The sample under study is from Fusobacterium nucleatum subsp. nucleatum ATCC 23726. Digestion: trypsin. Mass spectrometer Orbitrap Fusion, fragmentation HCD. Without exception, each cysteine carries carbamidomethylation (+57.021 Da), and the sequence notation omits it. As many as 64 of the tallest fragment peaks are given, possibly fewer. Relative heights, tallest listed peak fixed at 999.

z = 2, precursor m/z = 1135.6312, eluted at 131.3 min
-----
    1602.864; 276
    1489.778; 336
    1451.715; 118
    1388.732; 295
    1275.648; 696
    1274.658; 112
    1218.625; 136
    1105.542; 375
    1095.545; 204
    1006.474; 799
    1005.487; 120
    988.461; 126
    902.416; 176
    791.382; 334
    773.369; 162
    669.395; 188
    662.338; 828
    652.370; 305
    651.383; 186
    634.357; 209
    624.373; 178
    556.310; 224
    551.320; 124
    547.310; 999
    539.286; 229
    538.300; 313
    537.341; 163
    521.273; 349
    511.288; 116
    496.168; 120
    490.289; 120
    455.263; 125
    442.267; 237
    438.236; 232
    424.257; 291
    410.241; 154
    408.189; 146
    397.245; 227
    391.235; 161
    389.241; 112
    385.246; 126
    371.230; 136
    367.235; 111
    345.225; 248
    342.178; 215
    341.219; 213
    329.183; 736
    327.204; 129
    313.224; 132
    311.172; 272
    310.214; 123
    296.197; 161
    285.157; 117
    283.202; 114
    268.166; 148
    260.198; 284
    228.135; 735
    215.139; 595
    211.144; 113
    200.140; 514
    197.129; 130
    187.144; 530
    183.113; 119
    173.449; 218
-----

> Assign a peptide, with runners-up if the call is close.
TLNLGGILTLGLVSQENGTELK
Conf.: 99%

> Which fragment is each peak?
260.198 → y2
389.241 → y3
490.289 → y4
547.310 → y5
1005.487 → y9
1274.658 → y12
215.139 → b2
329.183 → b3
442.267 → b4
556.310 → b6
669.395 → b7
371.230 → y3-H2O
773.369 → y7-NH3
988.461 → y9-NH3
197.129 → b2-H2O
311.172 → b3-H2O
424.257 → b4-H2O
538.300 → b6-H2O
539.286 → b6-NH3
651.383 → b7-H2O
652.370 → b7-NH3
187.144 → a2
228.135 → internal LGG
285.157 → internal NLG
341.219 → internal LNL
342.178 → internal NLGG
385.246 → internal GILT

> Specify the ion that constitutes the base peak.
m/z 547.310 is labelled y5, which refers to the last 5 residues (GTELK), charge 1+.

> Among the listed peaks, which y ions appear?
y2, y3, y4, y5, y9 and y12.